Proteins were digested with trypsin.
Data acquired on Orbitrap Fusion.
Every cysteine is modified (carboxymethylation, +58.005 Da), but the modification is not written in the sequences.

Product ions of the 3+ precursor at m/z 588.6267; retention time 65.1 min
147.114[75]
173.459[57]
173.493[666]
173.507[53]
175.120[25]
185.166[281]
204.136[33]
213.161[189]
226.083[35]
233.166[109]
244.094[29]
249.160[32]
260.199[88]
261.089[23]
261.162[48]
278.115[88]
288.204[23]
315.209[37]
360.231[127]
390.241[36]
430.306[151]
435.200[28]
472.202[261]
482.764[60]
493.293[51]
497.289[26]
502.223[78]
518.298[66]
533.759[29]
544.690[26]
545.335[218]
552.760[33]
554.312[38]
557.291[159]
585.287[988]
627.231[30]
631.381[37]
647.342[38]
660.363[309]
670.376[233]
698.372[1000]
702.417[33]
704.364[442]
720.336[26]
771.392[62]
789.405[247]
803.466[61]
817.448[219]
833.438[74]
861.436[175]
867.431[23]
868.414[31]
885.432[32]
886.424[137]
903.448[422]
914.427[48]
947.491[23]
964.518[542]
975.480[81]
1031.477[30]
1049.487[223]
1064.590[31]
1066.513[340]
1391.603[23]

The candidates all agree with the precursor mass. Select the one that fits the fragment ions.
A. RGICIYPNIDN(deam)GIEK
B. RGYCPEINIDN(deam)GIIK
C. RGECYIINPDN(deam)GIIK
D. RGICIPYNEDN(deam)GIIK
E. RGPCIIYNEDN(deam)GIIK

Select E (RGPCIIYNEDN(deam)GIIK). Series b and y, matched ions: 5 for A, 7 for B, 7 for C, 14 for D and 16 for E.

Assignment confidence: 99%
Fragment matches:
mz,ion
147.114,y1
226.083,int. NE-H2O
244.094,int. NE
260.199,y2
278.115,int. YN
390.241,int. IIY
430.306,y4
472.202,b4
533.759,y9²⁺
545.335,y5
552.760,b9²⁺
557.291,a5
585.287,b5
660.363,y6
670.376,a6
698.372,b6
771.392,y7-H2O
789.405,y7
833.438,a7
861.436,b7
885.432,y8-H2O
886.424,y8-NH3
903.448,y8
947.491,a8
975.480,b8
1049.487,y9-NH3
1066.513,y9
1391.603,b12